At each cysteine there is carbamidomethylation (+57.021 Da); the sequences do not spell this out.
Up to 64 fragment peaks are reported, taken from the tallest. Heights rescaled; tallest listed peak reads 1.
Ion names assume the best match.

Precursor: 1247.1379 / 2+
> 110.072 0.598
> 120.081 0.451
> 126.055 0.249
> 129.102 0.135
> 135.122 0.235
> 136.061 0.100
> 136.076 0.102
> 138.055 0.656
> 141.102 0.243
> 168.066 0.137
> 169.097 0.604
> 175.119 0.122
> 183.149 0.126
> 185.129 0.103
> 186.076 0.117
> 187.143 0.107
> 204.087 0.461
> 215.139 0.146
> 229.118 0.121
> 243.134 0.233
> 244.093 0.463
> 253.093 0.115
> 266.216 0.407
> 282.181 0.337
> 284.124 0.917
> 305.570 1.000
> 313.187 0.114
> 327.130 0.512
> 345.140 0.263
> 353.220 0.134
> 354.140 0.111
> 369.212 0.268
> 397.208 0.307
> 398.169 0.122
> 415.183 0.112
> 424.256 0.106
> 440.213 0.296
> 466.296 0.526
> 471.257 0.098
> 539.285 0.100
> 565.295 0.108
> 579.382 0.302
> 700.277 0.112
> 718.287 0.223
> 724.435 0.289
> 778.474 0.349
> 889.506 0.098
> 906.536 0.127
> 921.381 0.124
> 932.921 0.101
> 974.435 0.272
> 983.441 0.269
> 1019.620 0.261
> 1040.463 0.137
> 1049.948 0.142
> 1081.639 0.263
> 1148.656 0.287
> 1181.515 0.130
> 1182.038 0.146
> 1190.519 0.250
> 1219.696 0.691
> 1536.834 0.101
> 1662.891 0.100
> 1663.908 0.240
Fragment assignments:
y(1)-H2O: 135.122
a(2): 215.139
b(2): 243.134
y(2): 266.216
int QIA: 313.187
b(4): 415.183
y(4): 466.296
y(5): 579.382
b(7)-H2O: 700.277
b(7): 718.287
y(7): 778.474
y(8)-NH3: 889.506
y(8): 906.536
y(9): 1019.620
y(10): 1148.656
y(11): 1219.696
y(15): 1662.891
Likeliest peptide: LEGDSTDLSDQIAELQAQIAELK(+6) (confidence 99%)
Modified residues: a heavy SILAC label on K23
Theoretical neutral mass: 2492.2589 Da
Error: +0.9 ppm
Matched intensity: 26%
Backbone bonds with an ion: 12 of 22
Taxon: Mus musculus
Neutral mass: 2492.261 Da

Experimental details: Taxon: Mus musculus. Cleaved with trypsin. Fragmentation was carried out by HCD.